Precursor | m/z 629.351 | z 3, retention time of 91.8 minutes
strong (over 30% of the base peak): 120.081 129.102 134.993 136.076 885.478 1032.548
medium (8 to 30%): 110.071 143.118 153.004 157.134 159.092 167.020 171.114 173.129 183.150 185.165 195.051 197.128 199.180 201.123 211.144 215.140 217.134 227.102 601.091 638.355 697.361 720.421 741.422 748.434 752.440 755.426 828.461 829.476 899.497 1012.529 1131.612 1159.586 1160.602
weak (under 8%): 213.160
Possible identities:
#1 LVGDLASVVFGSQRPLLD | 0.90
Calculated monoisotopic mass: 1885.0309 Da
Share of listed intensity explained: 34%
Bonds covered: 6 of 17
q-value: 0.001
Measured neutral mass: 1885.031 Da
Order not fixed by the main ion series: L1-V2, G3-V8, Q13-D18
Peak identities: 120.081 -> imm. F, 185.165 -> a2, 213.160 -> b2, 638.355 -> b7-H2O, 741.422 -> y6, 755.426 -> b8, 828.461 -> y7, 885.478 -> y8, 1032.548 -> y9, 1131.612 -> y10

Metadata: Species in the dataset: Escherichia coli and Homo sapiens. The peptides were measured without protease digestion. The instrument in this experiment was Orbitrap Exploris 480; ions were fragmented by HCD.